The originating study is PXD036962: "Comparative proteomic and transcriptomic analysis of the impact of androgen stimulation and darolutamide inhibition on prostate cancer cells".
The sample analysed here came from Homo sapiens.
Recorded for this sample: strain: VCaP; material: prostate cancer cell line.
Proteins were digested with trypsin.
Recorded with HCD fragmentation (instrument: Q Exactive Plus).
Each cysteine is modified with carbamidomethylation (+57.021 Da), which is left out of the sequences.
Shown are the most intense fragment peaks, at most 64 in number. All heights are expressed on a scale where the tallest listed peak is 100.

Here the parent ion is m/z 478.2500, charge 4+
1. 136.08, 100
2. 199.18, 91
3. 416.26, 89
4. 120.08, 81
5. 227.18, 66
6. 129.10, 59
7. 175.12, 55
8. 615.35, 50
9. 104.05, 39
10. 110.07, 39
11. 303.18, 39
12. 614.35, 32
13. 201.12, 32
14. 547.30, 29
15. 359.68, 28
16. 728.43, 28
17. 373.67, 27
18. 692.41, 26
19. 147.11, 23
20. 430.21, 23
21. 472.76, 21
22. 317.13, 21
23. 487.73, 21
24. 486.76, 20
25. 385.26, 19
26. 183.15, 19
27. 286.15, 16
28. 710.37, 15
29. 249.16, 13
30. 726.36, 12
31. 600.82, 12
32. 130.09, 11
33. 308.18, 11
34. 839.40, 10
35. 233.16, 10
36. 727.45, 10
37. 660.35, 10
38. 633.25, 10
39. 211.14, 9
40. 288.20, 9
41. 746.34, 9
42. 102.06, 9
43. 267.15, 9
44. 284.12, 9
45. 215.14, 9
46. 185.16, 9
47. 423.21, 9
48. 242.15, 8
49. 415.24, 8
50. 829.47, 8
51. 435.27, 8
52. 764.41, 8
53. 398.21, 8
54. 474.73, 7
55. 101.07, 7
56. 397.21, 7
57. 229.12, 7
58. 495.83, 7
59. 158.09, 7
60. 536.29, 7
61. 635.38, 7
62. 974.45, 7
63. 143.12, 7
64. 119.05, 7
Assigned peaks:
136.08,Y immonium
199.18,a2
416.26,y3
227.18,b2
175.12,y1
104.05,M immonium
110.07,H immonium
303.18,y2
201.12,internal VE-28
547.30,y4
430.21,b7^2
486.76,b8^2
183.15,internal LP-28
286.15,y2-17
710.37,y5
600.82,b10^2
839.40,y6
633.25,internal PHM(+15.99)HN
211.14,internal LP
746.34,internal PHM(+15.99)HNI
102.06,E immonium
242.15,internal LQ
101.07,Q immonium
229.12,internal VE
158.09,y1-17
536.29,b9^2
Shortlist:
1. LLPHM(+15.99)HNIVEYMLQR, 0.99
Chemical formula: C85H136N24O22S2
Precursor error: +0.3 ppm
Bonds covered: 9 of 14
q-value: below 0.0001
Organism: Homo sapiens
Residues the ladder does not order: P3-N7